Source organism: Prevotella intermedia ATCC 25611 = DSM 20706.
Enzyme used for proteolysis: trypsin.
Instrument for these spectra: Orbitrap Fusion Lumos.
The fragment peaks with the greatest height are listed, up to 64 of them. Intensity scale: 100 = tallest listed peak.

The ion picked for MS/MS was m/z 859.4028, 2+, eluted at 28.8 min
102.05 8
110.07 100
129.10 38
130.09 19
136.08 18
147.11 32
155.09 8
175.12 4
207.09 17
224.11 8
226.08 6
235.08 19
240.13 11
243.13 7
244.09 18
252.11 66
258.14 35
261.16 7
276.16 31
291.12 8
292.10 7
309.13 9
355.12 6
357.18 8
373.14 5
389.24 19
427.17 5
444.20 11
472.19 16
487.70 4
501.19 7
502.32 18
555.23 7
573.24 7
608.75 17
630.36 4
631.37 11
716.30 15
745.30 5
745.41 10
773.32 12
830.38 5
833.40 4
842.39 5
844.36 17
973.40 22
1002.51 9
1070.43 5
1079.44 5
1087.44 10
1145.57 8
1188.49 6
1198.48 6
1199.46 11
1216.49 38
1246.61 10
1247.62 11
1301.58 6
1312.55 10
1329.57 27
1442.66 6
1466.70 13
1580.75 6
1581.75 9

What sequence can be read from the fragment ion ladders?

The neutral mass calculated from the precursor m/z 859.4028 and charge 2+ is 1716.791 Da.

y series, C-terminal end first, starting from the mass of water plus a proton (19.018):
y1 147.11: +128.09 = K
y2 276.16: +129.05 = E
y3 389.24: +113.08 = L/I
y4 502.32: +113.08 = L/I
y5 631.37: +129.05 = E
y6 745.41: +114.04 = N
y? 1002.51: +257.10 = perhaps A + W, or C(+57.02) + P, or E + Q (order unknown)
y? 1145.57: +143.06 = E(+14.02)
y? 1246.61: +101.04 = T
y? 1466.70: +220.09 = perhaps G + Y (order unknown)
y? 1580.75: +114.05 = N
Remaining mass between the last y ion and MH+: 137.05 = H

b series | from N-terminus | start H+ (1.007):
b2 252.11: +251.10 = perhaps H + N (order unknown)
b3 309.13: +57.02 = G
b4 472.19: +163.06 = Y
b5 573.24: +101.05 = T
b6 716.30: +143.06 = E(+14.02)
b7 773.32: +57.02 = G
b8 844.36: +71.04 = A
b9 973.40: +129.04 = E
b10 1087.44: +114.04 = N
b11 1216.49: +129.05 = E
b12 1329.57: +113.08 = L/I
b13 1442.66: +113.09 = L/I
The whole peptide (MH+ - H2O) lies 257.13 above the last b ion, matching perhaps A + W, or E + K (order unknown)

Matched to HNGYTE[Methyl]GAENELIEK, 1716.795 Da calc. Note that the steps do not separate L from I.

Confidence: very likely, 90%
Peaks accounted for:
110.07	imm H
252.11	b2
129.10	y1-H2O
1216.49	b11
258.14	y2-H2O
147.11	y1
276.16	y2
1329.57	b12
973.40	b9
389.24	y3
130.09	y1-NH3
235.08	b2-NH3
136.08	imm Y
502.32	y4
244.09	internal EN
608.75	b11++
844.36	b8
472.19	b4
716.30	b6
1466.70	y13
773.32	b7
1199.46	b11-NH3
631.37	y5
444.20	a4
1247.62	y11 iso1
745.41	y6
1246.61	y11
1312.55	b12-NH3
1087.44	b10
309.13	b3
1002.51	y9
1581.75	y14 iso1
224.11	a2
291.12	b3-H2O
357.18	internal NEL
1145.57	y10
102.05	imm E
573.24	b5
243.13	internal EL
292.10	b3-NH3
555.23	b5-H2O
1188.49	a11
1580.75	y14
1442.66	b13
1198.48	b11-H2O
226.08	internal EN-H2O
1301.58	a12
355.12	internal ENE-H2O
373.14	internal ENE